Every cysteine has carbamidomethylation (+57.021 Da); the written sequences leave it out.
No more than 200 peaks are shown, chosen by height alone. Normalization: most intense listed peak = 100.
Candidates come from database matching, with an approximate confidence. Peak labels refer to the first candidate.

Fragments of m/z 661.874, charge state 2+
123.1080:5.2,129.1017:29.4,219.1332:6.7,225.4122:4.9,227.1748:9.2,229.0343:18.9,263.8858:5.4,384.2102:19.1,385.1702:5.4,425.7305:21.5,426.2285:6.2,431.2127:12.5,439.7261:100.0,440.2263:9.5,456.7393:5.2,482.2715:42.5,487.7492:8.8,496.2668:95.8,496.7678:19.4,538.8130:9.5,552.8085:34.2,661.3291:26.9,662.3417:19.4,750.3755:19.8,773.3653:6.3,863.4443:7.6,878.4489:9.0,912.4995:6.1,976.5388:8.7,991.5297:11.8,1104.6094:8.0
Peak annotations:
- b7^2, 439.7261
- b8^2, 496.2668
- b9^2, 552.8085
- b8^2 iso1, 496.7678
- b7-NH3^2, 431.2127
- b8, 991.5297
- b7^2 iso1, 440.2263
- internal LI, 227.1748
- b7, 878.4489
- b8-NH3^2, 487.7492
- b9, 1104.6094
- y2, 219.1332
Proposed sequence: KLNEQHQLILS
Reliability: fairly high, 90%
Alternatives: none found
Elemental formula: C58H99N17O18
Calculated monoisotopic mass: 1321.7354 Da
Bonds covered: 3 of 10
Species: Homo sapiens

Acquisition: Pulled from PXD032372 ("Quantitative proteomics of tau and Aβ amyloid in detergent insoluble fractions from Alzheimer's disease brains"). The sample analysed here came from Homo sapiens. Sample conditions: material: frontal cortex; clinical group: Alzheimer's disease. Proteins were digested with Lys-N. Fragmentation by HCD; spectra measured on Orbitrap Eclipse.